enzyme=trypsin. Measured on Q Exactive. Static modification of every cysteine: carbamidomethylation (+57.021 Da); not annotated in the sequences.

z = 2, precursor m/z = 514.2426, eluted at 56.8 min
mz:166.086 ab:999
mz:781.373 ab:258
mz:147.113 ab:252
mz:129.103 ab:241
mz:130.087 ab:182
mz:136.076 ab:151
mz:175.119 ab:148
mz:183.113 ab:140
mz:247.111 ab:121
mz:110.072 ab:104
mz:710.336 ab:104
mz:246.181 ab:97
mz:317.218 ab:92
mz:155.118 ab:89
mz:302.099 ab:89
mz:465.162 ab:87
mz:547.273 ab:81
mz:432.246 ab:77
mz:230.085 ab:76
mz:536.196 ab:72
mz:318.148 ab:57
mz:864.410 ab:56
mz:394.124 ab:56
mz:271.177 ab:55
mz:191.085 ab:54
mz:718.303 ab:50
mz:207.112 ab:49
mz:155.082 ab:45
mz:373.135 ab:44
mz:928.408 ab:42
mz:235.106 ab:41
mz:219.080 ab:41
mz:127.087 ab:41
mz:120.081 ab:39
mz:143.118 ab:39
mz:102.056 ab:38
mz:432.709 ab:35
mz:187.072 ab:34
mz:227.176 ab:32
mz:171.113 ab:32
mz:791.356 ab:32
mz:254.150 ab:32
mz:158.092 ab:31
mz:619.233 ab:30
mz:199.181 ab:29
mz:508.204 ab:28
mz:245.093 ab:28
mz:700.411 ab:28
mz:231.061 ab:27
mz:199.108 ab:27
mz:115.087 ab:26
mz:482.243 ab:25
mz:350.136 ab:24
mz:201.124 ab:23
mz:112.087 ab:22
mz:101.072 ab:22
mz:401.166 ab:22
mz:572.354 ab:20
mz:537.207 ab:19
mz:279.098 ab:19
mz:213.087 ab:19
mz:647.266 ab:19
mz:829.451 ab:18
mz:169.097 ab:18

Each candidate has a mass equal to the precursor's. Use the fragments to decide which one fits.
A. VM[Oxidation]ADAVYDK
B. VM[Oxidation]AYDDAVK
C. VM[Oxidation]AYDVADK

It is B, VM[Oxidation]AYDDAVK. Totals of matched b and y ions: 6 for A, 10 for B and 8 for C.

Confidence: very strong
Marked peaks: 147.113 is y1, 246.181 is y2, 317.218 is y3, 432.246 is y4, 547.273 is y5, 710.336 is y6, 781.373 is y7, 928.408 is y8, 247.111 is b2, 318.148 is b3, 129.103 is y1-H2O, 130.087 is y1-NH3, 864.410 is y8-CH4SO, 183.113 is b2-CH4SO, 254.150 is b3-CH4SO, 647.266 is b6-CH4SO, 718.303 is b7-CH4SO, 482.243 is parent-CH4SO(2+), 302.099 is DDA internal, 350.136 is AYD internal, 394.124 is YDD internal, 401.166 is DDAV internal, 465.162 is AYDD internal, 136.076 is imm(Y)